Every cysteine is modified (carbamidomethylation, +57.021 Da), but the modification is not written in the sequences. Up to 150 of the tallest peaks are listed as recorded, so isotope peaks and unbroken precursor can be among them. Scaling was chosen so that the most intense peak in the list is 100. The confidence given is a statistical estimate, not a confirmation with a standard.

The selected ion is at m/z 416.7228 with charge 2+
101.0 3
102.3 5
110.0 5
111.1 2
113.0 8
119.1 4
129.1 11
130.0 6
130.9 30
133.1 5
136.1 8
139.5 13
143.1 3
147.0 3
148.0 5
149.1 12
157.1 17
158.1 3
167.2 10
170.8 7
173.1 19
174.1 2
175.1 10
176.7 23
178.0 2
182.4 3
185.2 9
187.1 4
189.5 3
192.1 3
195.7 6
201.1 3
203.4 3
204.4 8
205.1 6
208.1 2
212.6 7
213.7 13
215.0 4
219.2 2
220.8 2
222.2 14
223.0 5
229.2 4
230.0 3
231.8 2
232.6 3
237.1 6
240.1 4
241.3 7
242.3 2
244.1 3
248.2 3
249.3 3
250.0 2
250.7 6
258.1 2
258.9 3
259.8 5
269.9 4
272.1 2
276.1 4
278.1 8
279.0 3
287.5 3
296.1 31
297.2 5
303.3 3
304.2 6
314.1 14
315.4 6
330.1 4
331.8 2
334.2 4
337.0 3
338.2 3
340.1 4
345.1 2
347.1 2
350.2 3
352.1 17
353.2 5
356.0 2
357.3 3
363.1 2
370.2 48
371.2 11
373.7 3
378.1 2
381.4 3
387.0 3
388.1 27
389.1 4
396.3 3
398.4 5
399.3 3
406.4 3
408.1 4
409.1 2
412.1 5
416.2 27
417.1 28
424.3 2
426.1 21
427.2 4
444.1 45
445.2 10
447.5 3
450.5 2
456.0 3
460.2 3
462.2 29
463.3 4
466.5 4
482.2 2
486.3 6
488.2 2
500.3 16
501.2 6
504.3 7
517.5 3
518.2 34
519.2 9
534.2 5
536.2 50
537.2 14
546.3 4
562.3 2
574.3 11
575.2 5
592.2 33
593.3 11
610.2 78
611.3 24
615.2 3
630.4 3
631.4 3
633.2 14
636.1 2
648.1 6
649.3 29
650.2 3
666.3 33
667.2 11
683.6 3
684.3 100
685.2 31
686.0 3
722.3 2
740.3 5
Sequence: no confident match
Precursor neutral mass: 831.431 Da

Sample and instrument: Species: Homo sapiens. Experimental condition: material: frozen kidney biopsy tissue; extract: IgG co-immunoprecipitation (protein G beads). Proteins were subjected to digestion with trypsin. MS/MS on Orbitrap Fusion Lumos, fragmentation by HCD. Low-resolution MS/MS; allow 0.5 m/z on fragment masses.